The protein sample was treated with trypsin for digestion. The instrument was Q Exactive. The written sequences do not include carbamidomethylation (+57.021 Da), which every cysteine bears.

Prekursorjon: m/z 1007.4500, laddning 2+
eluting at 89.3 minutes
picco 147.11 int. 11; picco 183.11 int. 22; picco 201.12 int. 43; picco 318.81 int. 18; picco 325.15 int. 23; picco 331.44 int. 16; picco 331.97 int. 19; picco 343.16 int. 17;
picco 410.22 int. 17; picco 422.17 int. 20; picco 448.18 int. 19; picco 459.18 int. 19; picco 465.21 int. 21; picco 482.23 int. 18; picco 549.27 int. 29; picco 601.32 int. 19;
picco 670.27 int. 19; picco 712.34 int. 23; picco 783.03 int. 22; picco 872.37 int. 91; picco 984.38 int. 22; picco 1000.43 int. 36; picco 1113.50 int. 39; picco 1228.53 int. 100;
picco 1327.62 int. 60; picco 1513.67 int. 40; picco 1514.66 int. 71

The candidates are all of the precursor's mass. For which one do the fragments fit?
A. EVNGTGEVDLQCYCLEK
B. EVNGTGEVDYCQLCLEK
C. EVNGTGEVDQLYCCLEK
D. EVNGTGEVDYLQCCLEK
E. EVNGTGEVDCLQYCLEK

A
b and y ions that find a matching peak: 10 for A, 7 for B, 8 for C, 7 for D and 8 for E.

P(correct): 99%
Ion assignments: [(147.11, "y1"), (549.27, "y4"), (712.34, "y5"), (872.37, "y6"), (1000.43, "y7"), (1113.50, "y8"), (1228.53, "y9"), (1327.62, "y10"), (1513.67, "y12"), (343.16, "b3"), (325.15, "b3-H2O"), (670.27, "b7-NH3"), (201.12, "a2"), (1514.66, "y12 isotope")]